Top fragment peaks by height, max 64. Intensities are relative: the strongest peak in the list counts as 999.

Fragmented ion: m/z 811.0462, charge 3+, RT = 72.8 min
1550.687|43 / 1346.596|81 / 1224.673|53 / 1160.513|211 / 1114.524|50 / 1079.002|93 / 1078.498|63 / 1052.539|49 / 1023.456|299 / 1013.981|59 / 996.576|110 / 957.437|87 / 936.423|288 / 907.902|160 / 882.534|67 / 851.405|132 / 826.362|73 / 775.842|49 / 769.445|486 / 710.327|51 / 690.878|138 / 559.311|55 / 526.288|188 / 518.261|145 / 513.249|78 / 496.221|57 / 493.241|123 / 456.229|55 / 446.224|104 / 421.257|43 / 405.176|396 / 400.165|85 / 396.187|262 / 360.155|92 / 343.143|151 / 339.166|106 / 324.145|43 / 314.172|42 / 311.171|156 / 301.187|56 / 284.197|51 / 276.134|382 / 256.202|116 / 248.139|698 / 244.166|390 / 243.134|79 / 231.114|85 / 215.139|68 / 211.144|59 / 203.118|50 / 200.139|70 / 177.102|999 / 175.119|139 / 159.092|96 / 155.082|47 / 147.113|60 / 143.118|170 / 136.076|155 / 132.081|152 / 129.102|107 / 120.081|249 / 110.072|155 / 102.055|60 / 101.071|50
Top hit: (cam)-FAELVYTGFWHSPEC(cam)EFVR (65%)
Measured neutral mass: 2430.117 Da
Peak annotations: [(102.06, "immonium E"), (110.07, "immonium H"), (120.08, "immonium F"), (136.08, "immonium Y"), (159.09, "immonium W"), (175.12, "y(1)"), (177.10, "a(1)"), (215.14, "internal EL-CO"), (243.13, "internal EL"), (248.14, "a(2)"), (276.13, "b(2)"), (314.17, "internal AEL"), (324.15, "internal WH"), (405.18, "b(3)"), (421.26, "y(3)"), (518.26, "b(4)"), (710.33, "y(5)"), (775.84, "y(12)++"), (826.36, "y(13)++"), (907.90, "y(14)++"), (936.42, "y(7)"), (957.44, "y(15)++"), (1013.98, "y(16)++"), (1023.46, "y(8)"), (1078.50, "y(17)++"), (1079.00, "y(17)++ 13C"), (1160.51, "y(9)"), (1346.60, "y(10)"), (1550.69, "y(12)")]

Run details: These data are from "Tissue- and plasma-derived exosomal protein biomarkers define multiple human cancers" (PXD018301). The study's record names Homo sapiens and Mus musculus. Sample details: strain: 4T1 (breast cancer cell line); material: exosomes from cell culture supernatant; extract: sequential ultracentrifugation, tryptic digest. Proteins were proteolysed with trypsin. Fragmented using HCD.